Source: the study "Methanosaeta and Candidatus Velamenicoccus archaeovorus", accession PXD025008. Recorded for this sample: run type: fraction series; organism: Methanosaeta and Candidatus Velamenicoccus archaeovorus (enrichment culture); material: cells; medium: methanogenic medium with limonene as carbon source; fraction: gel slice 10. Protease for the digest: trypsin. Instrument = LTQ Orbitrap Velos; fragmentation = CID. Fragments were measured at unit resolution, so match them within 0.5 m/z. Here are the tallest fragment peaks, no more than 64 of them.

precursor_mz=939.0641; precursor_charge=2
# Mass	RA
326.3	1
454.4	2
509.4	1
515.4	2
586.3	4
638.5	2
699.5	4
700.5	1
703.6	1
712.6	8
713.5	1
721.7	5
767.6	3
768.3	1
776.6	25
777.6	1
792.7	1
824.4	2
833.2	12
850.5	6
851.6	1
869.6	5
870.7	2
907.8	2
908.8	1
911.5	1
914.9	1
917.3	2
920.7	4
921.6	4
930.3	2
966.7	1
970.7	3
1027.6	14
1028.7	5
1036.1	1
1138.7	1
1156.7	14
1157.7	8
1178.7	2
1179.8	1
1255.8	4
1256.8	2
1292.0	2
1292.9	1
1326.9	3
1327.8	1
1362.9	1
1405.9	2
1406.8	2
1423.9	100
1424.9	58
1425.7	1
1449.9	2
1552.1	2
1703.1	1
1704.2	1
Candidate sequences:
1) VILKPAVEGTGIIASGPVR	99%
Mods: none | Chemical formula: C85H149N23O24 | Bonds covered: 14 of 18 | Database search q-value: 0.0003 | Order not fixed by the main ion series: V1-I2, G11-I12, G16-V18
Marked peaks:
515.4,y(5)
586.3,y(6)
699.5,y(7)
869.6,y(9)
970.7,y(10)
1027.6,y(11)
1156.7,y(12)
1255.8,y(13)
1326.9,y(14)
1423.9,y(15)
712.6,y(15)(2+)
776.6,y(16)(2+)
833.2,y(17)(2+)
721.7,b(7)
850.5,b(8)
1178.7,b(12)
1292.0,b(13)
1362.9,b(14)
1449.9,b(15)
1703.1,b(18)
1405.9,y(15)-H2O
767.6,y(16)-H2O(2+)
700.5,y(7) M+1
870.7,y(9) M+1
1028.7,y(11) M+1
1157.7,y(12) M+1
1179.8,b(12) M+1
1256.8,y(13) M+1
1292.9,b(13) M+1
1327.8,y(14) M+1
1424.9,y(15) M+1
1704.2,b(18) M+1